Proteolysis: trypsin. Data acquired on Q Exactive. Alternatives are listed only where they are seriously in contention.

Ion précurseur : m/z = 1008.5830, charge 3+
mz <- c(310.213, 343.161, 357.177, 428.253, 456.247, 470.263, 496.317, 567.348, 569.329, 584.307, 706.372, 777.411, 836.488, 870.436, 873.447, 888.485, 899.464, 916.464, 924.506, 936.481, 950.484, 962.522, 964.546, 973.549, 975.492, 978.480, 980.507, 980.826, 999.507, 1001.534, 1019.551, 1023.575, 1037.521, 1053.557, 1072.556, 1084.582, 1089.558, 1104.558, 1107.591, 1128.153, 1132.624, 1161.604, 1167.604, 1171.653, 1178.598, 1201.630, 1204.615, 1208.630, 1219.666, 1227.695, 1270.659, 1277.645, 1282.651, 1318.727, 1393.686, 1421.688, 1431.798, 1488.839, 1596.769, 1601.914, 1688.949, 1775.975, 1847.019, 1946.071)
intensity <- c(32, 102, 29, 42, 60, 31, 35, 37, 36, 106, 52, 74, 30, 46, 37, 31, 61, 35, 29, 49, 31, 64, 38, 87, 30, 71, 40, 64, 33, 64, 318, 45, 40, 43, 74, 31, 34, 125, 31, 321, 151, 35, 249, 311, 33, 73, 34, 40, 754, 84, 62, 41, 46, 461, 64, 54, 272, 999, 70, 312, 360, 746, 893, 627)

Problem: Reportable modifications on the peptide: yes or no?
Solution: None.

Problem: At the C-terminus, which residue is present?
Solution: That is lysine (K).

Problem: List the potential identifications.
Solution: VENILLSPLVVASSLGLVSLGGKATTASQAK
Confidence in the match: 99%
Also possible: -

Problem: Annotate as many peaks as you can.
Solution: internal PLV (310.213), b3 (343.161), internal ENI (357.177), a4 (428.253), b4 (456.247), internal ENIL (470.263), internal PLVVAS (567.348), b5 (569.329), y7 (706.372), y8 (777.411), y19 2+ (888.485), y10 (962.522), y21-H2O 2+ (964.546), y21 2+ (973.549), y11-H2O (1001.534), y11 (1019.551), y24 2+ (1128.153), y12 (1132.624), y25 2+ (1171.653), y13-H2O (1201.630), y13 (1219.666), y14 (1318.727), y15 (1431.798), y16 (1488.839), y17 (1601.914), y18 (1688.949), y19 (1775.975), y20 (1847.019), y21 (1946.071)

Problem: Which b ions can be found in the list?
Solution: b3, b4 and b5.

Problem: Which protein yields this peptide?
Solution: Serpin H1 (Serpinh1, P19324), residues 63 to 93.

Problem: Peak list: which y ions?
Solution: y7, y8, y10, y11, y12, y13, y14, y15, y16, y17, y18, y19, y20, y21, y24 and y25.

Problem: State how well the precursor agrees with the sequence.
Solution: The calculated m/z comes out at 1008.5832, for an error of -0.2 ppm.